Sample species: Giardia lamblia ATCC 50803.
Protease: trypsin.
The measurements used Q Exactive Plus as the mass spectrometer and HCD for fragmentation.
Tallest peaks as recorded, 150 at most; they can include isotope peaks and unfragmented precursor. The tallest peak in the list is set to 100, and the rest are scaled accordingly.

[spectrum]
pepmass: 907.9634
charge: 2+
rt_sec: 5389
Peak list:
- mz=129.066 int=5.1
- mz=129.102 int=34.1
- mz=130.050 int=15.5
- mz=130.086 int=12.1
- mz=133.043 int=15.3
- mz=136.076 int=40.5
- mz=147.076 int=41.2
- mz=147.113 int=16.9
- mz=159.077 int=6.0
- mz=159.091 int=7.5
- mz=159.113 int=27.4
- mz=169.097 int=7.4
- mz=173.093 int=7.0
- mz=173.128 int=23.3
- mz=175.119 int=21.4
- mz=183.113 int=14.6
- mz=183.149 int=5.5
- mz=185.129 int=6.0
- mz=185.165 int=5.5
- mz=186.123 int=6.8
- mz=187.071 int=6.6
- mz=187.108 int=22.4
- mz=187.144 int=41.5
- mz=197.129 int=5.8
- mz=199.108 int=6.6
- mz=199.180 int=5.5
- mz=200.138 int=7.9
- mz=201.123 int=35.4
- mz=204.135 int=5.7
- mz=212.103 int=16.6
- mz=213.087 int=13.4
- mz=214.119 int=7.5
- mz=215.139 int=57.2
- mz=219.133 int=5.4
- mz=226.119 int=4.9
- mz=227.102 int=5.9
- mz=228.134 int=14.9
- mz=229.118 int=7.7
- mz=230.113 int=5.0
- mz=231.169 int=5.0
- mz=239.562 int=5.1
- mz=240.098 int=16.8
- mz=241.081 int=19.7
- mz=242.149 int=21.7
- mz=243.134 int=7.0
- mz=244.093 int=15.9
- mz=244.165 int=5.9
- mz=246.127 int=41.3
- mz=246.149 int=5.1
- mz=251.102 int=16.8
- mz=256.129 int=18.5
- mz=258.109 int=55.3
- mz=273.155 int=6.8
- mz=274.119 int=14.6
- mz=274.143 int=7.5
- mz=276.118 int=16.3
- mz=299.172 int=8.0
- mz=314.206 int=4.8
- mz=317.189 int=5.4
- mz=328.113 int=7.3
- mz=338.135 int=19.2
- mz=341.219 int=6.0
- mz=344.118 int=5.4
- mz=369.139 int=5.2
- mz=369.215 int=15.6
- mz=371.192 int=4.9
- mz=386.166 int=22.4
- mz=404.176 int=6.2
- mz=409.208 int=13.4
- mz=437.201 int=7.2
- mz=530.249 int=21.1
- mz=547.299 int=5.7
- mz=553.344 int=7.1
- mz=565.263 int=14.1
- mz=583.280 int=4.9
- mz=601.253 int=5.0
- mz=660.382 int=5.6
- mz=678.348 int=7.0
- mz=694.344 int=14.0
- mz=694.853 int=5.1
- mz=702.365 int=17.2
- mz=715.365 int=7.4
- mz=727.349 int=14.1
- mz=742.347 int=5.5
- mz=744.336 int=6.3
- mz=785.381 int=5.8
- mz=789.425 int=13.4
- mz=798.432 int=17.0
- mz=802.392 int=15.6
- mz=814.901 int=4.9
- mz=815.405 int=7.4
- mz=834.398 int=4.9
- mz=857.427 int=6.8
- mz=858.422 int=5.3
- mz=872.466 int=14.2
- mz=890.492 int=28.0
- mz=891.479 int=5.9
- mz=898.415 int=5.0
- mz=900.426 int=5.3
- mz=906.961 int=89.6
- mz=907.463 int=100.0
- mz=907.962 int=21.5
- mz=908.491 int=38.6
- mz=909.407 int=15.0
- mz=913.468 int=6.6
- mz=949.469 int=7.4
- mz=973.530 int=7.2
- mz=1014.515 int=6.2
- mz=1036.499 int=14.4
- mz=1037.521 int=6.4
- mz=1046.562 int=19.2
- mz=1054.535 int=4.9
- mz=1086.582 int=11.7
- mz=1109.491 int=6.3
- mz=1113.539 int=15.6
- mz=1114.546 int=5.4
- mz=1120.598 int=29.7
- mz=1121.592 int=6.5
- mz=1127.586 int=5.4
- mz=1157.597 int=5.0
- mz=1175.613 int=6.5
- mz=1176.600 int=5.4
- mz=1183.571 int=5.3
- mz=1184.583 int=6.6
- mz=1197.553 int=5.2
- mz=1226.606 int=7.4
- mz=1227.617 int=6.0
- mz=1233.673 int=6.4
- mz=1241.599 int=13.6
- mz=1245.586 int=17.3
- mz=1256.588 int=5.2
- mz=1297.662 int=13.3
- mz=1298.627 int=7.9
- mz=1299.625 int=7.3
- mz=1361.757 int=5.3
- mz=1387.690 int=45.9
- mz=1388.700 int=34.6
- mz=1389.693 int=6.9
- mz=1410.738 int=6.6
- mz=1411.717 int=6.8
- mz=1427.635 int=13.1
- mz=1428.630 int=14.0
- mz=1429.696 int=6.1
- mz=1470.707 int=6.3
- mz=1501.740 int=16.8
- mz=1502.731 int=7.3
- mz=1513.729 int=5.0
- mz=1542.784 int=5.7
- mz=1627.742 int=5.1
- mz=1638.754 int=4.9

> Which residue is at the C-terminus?
R = arginine.

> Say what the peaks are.
175.119 = y_1; 187.144 = a_2; 197.129 = b_2-H2O; 215.139 = b_2; 314.206 = b_3; 317.189 = y_3; 547.299 = y_5; 660.382 = y_6; 694.344 = y_13^2; 789.425 = y_7; 872.466 = y_8-H2O; 890.492 = y_8; 1046.562 = y_10; 1157.597 = y_11-H2O; 1175.613 = y_11; 1387.690 = y_13; 1388.700 = y_13+i; 1389.693 = y_13+2i; 1501.740 = y_14; 1502.731 = y_14+i

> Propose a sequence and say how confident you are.
TLVNPDEGVTELMVAAR
Chance of being right: 90%
Also possible: none in contention

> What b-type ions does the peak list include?
b2 and b3.

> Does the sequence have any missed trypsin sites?
No missed sites.

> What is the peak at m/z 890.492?
m/z 890.492 is y_8: the last 8 residues (TELMVAAR), charge 1+.